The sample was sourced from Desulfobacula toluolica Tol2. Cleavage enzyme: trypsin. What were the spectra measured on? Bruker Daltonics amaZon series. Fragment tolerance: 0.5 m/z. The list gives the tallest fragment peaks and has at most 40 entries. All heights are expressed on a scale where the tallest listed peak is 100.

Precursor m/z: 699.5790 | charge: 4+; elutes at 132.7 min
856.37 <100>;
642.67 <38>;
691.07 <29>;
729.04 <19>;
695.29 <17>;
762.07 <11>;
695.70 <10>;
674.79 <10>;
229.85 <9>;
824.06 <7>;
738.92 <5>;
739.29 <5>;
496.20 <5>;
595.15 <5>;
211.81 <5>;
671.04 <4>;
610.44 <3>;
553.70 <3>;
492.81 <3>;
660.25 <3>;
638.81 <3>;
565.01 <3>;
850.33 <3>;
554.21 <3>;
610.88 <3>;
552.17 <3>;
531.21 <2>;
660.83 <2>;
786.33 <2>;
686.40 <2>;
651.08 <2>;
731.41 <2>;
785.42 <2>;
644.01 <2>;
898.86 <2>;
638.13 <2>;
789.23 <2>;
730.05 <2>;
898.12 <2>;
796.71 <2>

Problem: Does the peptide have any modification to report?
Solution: The answer is no.

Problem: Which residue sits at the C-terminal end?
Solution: The residue is arginine (R).

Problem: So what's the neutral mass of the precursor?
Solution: Neutral mass: 2794.287 Da; formula: (m/z − 1.00728) × 4.

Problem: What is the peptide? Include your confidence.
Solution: DNPDAVSFKETDQELVDMVYKPVR (confidence 99%)

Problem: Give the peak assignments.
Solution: {"610.44": "y10++", "674.79": "y11++", "738.92": "y12++", "729.04": "y18+++", "762.07": "y19+++", "856.37": "y22+++", "229.85": "b2", "660.25": "b12++", "496.20": "b5-NH3", "595.15": "b6-NH3", "695.29": "precursor-H2O++++"}